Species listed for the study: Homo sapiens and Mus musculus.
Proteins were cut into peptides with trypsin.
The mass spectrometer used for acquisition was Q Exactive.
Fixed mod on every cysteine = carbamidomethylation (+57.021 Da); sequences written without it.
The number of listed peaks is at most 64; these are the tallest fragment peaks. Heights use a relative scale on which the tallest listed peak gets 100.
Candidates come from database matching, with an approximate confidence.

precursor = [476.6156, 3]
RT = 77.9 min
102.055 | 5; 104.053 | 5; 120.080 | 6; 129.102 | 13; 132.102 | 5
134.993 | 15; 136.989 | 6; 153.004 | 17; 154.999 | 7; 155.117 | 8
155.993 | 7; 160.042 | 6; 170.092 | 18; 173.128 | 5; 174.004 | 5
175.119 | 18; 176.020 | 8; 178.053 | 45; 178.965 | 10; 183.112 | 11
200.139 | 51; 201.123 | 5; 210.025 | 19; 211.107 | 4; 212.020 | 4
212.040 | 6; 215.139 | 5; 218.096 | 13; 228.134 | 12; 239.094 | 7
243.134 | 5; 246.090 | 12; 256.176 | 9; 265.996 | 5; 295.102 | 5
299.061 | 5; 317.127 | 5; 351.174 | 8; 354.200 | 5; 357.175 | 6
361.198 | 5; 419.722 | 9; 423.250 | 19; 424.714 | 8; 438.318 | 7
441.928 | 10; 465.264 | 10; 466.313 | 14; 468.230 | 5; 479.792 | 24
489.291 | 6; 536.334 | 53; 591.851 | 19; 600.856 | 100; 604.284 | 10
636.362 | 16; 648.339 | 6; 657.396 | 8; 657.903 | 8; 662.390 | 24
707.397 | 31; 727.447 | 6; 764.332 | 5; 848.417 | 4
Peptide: NLELLSVARKER
Match confidence: near certain
Molecular formula: C61H110N20O19
Calculated monoisotopic mass: 1426.8256 Da
Error: -0.4 ppm
Matched intensity: 40%
Bond coverage: 6 of 11
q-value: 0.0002
Protein match: Large ribosomal subunit protein uL18m (MRPL18, Q9H0U6)
Location: 55-66
Measured neutral mass: 1426.825 Da
Labelled peaks:
102.055,E immonium
175.119,y1
200.139,a2
211.107,b2-NH3
228.134,b2
357.175,b3
423.250,y7++
479.792,y8++
536.334,y9++
591.851,y10-H2O++
600.856,y10++
657.396,y11++
657.903,y11++ isotope
Another precursor seems to contribute: NMAFKWR [z=2] - b2 246.090, b3 317.127, y2 361.198, y3 489.291, y4 636.362, y5 707.397